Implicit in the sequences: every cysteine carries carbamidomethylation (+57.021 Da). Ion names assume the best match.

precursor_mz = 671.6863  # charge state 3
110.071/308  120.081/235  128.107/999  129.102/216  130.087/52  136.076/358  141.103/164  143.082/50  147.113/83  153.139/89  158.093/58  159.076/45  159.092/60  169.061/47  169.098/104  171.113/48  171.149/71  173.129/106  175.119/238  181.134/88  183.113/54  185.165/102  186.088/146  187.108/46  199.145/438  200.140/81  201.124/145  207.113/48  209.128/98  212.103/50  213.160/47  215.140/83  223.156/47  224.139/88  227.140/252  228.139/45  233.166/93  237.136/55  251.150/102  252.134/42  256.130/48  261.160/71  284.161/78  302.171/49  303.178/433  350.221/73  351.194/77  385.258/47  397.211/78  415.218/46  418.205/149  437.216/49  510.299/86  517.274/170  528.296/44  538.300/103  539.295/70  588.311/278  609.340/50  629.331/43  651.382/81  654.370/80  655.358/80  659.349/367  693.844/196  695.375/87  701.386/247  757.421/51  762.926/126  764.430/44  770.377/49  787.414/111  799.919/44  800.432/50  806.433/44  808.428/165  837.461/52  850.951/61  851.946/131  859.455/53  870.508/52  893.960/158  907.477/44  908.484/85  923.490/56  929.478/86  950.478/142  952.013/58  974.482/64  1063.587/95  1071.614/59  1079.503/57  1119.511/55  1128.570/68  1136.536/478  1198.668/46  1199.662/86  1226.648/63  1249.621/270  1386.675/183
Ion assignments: 110.071: immonium H, 128.107: a1, 136.076: immonium Y, 143.082: internal-AA, 158.093: y1-17, 159.076: internal-AS, 171.113: internal-LG, 175.119: y1, 185.165: internal-LV-28, 199.145: a2, 209.128: b2-18, 213.160: internal-LV, 215.140: internal-TL, 223.156: internal-HL-28, 227.140: b2, 237.136: internal-VH, 251.150: internal-HL, 284.161: internal-STL-18, 302.171: internal-STL, 303.178: y3, 350.221: internal-LVH, 397.211: b4-18, 415.218: b4, 418.205: y4, 437.216: internal-HLGE, 517.274: y5, 588.311: y6, 659.349: y7, 693.844: y13^2, 764.430: b7, 770.377: y8-17, 787.414: y8, 799.919: y15^2, 893.960: y17^2, 929.478: y18^2, 950.478: y9, 1063.587: b10, 1119.511: y11-17, 1136.536: y11, 1226.648: b11, 1249.621: y12, 1386.675: y13
Suggested sequence: (+42.01)-LASTLVHLGEYQAAVDGAR (medium)
Precursor neutral mass: 2012.037 Da

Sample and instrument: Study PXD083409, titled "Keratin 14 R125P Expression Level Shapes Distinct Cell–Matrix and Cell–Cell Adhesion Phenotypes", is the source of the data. The material is from Homo sapiens. Recorded for this sample: material: integrin adhesion complexes from keratinocytes; time: 72 h culture; extract: DTBP-crosslinked integrin adhesion complex isolation, in-gel trypsin digestion. The sample was digested using trypsin. Instrument of acquisition: Q Exactive HF.